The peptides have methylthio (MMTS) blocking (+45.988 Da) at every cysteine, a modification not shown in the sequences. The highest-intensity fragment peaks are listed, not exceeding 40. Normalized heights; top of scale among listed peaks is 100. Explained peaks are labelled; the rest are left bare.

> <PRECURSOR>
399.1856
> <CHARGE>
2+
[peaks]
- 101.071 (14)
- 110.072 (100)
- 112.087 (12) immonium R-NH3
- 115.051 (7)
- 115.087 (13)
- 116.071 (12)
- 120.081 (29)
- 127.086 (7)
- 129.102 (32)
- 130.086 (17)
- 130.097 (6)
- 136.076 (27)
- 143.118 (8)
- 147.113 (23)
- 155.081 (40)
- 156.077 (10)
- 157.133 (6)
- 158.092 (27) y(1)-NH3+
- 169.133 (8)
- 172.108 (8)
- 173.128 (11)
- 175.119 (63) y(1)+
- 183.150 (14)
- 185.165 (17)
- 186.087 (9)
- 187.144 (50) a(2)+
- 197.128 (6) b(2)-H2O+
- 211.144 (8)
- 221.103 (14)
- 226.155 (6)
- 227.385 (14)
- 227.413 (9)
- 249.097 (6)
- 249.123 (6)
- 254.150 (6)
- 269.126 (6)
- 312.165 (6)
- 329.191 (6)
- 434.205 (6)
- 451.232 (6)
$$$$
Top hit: TLATSCR - 60%
Measured neutral mass: 796.357 Da

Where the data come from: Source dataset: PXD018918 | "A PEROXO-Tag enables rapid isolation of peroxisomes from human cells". Sample source (organism): Homo sapiens. Sample conditions: strain: HEK293T; material: whole-cell lysate; extract: none (whole-cell digest); pool: Control-PEROXO and HA-PEROXO cells combined, high pH fractionated. Peptides were generated by digestion with trypsin. Tandem mass spectra were obtained on Q Exactive HF-X.